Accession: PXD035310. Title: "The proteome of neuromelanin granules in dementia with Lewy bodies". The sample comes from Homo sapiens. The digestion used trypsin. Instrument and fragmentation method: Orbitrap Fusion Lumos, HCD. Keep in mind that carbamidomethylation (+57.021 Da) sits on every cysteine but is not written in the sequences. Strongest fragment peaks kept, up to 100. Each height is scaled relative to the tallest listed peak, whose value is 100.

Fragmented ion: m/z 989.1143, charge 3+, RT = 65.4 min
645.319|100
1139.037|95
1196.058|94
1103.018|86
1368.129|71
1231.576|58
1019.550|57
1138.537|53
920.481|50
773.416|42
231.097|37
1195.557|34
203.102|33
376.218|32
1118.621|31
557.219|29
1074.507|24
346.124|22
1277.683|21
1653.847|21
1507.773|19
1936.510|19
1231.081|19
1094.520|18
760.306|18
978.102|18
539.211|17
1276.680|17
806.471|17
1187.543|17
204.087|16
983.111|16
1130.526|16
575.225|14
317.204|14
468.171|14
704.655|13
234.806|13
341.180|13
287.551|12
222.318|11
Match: TEDGTANAGSDYEFTEGTVVFKPGDTQK via the M+1 peak (prob. 55%); or TEDGTAN(deam)AGSDYEFTEGTVVFKPGDTQK (prob. 35%)
A deamidated peptide is hard to tell from a heavier isotope of the unmodified one.
Taxon: Homo sapiens
Assigned peaks (first sequence): 376.218 y3 +TQK; 645.319 y6 +PGD; 773.416 y7 +K; 920.481 y8 +F; 1019.550 y9 +V; 1118.621 y10 +V; 1276.680 y12 +GT; 1653.847 y15 +FTE; 1074.507 y19^2; 1103.018 y20^2 +G; 1138.537 y21^2 +A; 1195.557 y22^2 +N; 1231.081 y23^2 +A; 231.097 b2 +TE; 346.124 b3 +D; 575.225 b6 +GTA; 760.306 b8 +NA; 557.219 b6-H2O; 203.102 a2; 983.111 prec-NH3^3; 1139.037 y21^2 M+1; 1196.058 y22^2 M+1; 1231.576 y23^2 M+1; 1277.683 y12 M+1